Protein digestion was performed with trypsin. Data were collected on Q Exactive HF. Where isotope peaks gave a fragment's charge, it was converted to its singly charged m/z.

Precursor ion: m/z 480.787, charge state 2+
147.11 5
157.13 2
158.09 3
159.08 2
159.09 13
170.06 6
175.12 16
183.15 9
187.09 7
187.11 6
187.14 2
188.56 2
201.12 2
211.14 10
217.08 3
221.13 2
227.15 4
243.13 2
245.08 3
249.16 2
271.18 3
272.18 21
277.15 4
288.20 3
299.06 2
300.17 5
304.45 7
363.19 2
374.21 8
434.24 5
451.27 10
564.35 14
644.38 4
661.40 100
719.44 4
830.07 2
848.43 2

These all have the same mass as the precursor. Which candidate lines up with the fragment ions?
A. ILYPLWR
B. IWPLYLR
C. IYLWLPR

B
Matched b and y ions per candidate: 1 for A, 6 for B and 3 for C.

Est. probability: 0.99
Peak annotations: y1-NH3 158.09, Imm-W 159.09, y1 175.12, int. PL-CO 183.15, int. PL 211.14, int. LY-CO 249.16, y2-NH3 271.18, a2 272.18, int. LY 277.15, y2 288.20, b2 300.17, int. PLY 374.21, y3-NH3 434.24, y3 451.27, y4 564.35, y5-NH3 644.38, y5 661.40